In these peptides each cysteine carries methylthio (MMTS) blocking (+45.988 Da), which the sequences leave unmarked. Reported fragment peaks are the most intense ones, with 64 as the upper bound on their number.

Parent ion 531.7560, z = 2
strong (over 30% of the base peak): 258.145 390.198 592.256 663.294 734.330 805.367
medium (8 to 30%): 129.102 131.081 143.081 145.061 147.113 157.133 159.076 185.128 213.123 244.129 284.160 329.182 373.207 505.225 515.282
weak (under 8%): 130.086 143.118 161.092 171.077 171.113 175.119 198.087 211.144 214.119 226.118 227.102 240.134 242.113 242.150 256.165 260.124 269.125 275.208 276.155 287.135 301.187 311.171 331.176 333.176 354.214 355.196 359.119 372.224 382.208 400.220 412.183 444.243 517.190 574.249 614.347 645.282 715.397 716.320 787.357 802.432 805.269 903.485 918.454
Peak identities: y9 805.37 | y8 734.33 | b3 258.15 | y7 663.29 | y6 592.26 | y4 390.20 | y1-H2O 129.10 | internal AS-CO 131.08 | y5 505.23 | internal AS 159.08 | y1 147.11 | b2 145.06 | b4 329.18 | internal LA 185.13 | internal AA 143.08 | internal LA-CO 157.13 | y3 333.18 | y2 276.16 | internal GL-CO 143.12 | y1-NH3 130.09 | a5 372.22 | internal GL 171.11 | b3-H2O 240.13 | a4 301.19 | y8-H2O 716.32 | b5 400.22 | b10 787.36 | internal GLA 242.15 | internal AAA 214.12 | b5-H2O 382.21 | internal LAA 256.17 | y6-H2O 574.25 | y10 918.45 | b4-H2O 311.17 | y7-H2O 645.28 | internal N[Deamidated]GGE 359.12
Top candidate: SGLAAASN[Deamidated]GGEK (confidence 99%)
Mods: deamidation on N8
Molecular formula: C42H71N13O19
Error: -1.4 ppm
Intensity explained: 81%
Cleavages seen: 10 of 11
Neutral mass: 1061.497 Da

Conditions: Biological source: Marchantia polymorpha. The protein sample was treated with trypsin for digestion. Instrument: Orbitrap Exploris 480; fragmentation: HCD.